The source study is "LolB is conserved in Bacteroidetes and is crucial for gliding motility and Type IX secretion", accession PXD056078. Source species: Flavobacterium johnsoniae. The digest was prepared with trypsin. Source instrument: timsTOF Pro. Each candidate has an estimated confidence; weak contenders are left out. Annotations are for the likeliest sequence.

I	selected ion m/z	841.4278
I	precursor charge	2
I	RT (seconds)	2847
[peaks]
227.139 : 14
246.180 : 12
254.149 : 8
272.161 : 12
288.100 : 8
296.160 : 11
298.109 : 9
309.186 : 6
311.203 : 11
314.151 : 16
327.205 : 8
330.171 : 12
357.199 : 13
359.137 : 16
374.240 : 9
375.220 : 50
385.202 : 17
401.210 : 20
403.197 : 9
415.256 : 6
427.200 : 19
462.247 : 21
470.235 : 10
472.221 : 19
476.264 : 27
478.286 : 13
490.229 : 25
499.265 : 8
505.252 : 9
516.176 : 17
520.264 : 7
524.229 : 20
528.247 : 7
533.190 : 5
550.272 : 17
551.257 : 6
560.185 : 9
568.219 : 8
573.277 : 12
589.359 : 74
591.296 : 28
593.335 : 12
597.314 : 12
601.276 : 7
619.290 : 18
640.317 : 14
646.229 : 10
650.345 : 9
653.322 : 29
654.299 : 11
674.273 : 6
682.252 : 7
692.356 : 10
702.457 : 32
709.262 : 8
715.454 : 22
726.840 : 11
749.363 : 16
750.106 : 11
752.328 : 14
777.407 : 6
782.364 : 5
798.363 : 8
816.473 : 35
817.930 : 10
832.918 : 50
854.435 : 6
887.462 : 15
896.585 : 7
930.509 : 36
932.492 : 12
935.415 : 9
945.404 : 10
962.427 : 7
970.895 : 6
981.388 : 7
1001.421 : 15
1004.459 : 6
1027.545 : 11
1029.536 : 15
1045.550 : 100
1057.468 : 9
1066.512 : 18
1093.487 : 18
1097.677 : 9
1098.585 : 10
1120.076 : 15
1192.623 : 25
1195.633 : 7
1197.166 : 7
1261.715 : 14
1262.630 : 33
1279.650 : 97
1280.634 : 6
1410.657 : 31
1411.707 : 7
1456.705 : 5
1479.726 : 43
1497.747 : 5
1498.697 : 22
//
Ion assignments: y9 at 1045.550, y11 at 1279.650, y5 at 589.359, y3 at 375.220, precursor-NH3++ at 832.918, y13-H2O at 1479.726, y8 at 930.509, y7 at 816.473, y11-NH3 at 1262.630, y4 at 476.264, y10 at 1192.623, b5 at 490.229, b5-H2O at 472.221, b10 at 1093.487, b6-H2O at 619.290, y13++ at 749.363, b7 at 752.328, y2 at 246.180, b3 at 272.161, y9-H2O at 1027.545, b4 at 403.197, b3-H2O at 254.149, y13 at 1497.747
Best match: ALSMSFDNNLLTEVK
Conf.: 0.99
PTMs: none
Mass error: +1.1 ppm
Matched intensity: 45%
Cleavages seen: 11 of 14
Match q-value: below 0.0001
Neutral mass: 1680.841 Da
Order not shown by the fragments: A1-L2, N9-L10, V14-K15